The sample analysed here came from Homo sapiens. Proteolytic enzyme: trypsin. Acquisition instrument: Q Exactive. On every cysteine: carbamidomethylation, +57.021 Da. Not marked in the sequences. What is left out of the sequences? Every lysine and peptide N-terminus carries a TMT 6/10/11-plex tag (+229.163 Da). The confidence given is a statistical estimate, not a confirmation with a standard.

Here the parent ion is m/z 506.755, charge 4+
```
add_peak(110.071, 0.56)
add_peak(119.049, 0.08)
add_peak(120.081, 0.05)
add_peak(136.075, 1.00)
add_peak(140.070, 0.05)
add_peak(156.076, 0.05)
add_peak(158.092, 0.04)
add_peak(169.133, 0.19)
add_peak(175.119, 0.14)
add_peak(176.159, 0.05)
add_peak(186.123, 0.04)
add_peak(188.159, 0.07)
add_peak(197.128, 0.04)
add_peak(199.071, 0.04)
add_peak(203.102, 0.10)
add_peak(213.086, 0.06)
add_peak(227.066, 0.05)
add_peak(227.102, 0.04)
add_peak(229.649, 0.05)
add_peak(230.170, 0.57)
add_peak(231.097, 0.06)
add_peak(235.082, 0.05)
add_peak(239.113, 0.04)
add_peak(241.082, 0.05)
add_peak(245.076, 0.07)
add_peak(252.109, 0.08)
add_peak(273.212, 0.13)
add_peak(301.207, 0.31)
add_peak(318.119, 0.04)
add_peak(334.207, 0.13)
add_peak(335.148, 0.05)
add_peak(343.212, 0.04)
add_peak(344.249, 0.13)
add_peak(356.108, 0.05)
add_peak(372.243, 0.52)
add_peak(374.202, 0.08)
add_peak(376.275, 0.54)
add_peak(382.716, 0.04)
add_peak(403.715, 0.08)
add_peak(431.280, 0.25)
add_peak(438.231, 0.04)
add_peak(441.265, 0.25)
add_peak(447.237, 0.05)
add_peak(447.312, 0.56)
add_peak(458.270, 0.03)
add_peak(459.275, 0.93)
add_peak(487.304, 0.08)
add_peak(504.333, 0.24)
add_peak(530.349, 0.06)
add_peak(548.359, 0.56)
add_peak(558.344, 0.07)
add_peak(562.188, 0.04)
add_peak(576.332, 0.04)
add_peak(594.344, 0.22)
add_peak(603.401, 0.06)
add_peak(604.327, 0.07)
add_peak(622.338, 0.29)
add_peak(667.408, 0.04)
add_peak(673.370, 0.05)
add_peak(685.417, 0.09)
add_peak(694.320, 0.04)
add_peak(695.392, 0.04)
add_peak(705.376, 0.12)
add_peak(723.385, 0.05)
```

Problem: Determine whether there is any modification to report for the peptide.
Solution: Nope.

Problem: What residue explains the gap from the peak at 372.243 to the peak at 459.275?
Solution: The match is serine (S): gap 87.032, residue mass 87.032.

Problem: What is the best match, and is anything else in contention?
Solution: AASYTEEDENHTAK
Probability correct: 99%

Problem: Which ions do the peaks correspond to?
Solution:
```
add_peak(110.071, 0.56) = imm. H
add_peak(119.049, 0.08) = ?
add_peak(120.081, 0.05) = ?
add_peak(136.075, 1.00) = imm. Y
add_peak(140.070, 0.05) = ?
add_peak(156.076, 0.05) = ?
add_peak(158.092, 0.04) = ?
add_peak(169.133, 0.19) = ?
add_peak(175.119, 0.14) = ?
add_peak(176.159, 0.05) = ?
add_peak(186.123, 0.04) = ?
add_peak(188.159, 0.07) = ?
add_peak(197.128, 0.04) = ?
add_peak(199.071, 0.04) = ?
add_peak(203.102, 0.10) = int(TE-CO)
add_peak(213.086, 0.06) = int(TE-H2O)
add_peak(227.066, 0.05) = int(ED-H2O)
add_peak(227.102, 0.04) = ?
add_peak(229.649, 0.05) = ?
add_peak(230.170, 0.57) = intact tag
add_peak(231.097, 0.06) = int(TE)
add_peak(235.082, 0.05) = ?
add_peak(239.113, 0.04) = int(HT)
add_peak(241.082, 0.05) = ?
add_peak(245.076, 0.07) = int(ED)
add_peak(252.109, 0.08) = int(NH)
add_peak(273.212, 0.13) = a1
add_peak(301.207, 0.31) = b1
add_peak(318.119, 0.04) = ?
add_peak(334.207, 0.13) = y4-H2O^2+
add_peak(335.148, 0.05) = ?
add_peak(343.212, 0.04) = y4^2+
add_peak(344.249, 0.13) = a2
add_peak(356.108, 0.05) = ?
add_peak(372.243, 0.52) = b2
add_peak(374.202, 0.08) = ?
add_peak(376.275, 0.54) = y1
add_peak(382.716, 0.04) = ?
add_peak(403.715, 0.08) = ?
add_peak(431.280, 0.25) = a3
add_peak(438.231, 0.04) = ?
add_peak(441.265, 0.25) = b3-H2O
add_peak(447.237, 0.05) = ?
add_peak(447.312, 0.56) = y2
add_peak(458.270, 0.03) = ?
add_peak(459.275, 0.93) = b3
add_peak(487.304, 0.08) = ?
add_peak(504.333, 0.24) = ?
add_peak(530.349, 0.06) = y3-H2O
add_peak(548.359, 0.56) = y3
add_peak(558.344, 0.07) = ?
add_peak(562.188, 0.04) = ?
add_peak(576.332, 0.04) = ?
add_peak(594.344, 0.22) = a4
add_peak(603.401, 0.06) = ?
add_peak(604.327, 0.07) = b4-H2O
add_peak(622.338, 0.29) = b4
add_peak(667.408, 0.04) = y4-H2O
add_peak(673.370, 0.05) = ?
add_peak(685.417, 0.09) = y4
add_peak(694.320, 0.04) = ?
add_peak(695.392, 0.04) = a5
add_peak(705.376, 0.12) = b5-H2O
add_peak(723.385, 0.05) = b5
```

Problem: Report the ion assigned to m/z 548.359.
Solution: The ion observed at m/z 548.359 is y3. It represents the last 3 residues (TAK), charge 1+.

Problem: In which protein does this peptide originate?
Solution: Desmoglein-2 (DSG2, Q14126), residues 780 to 793.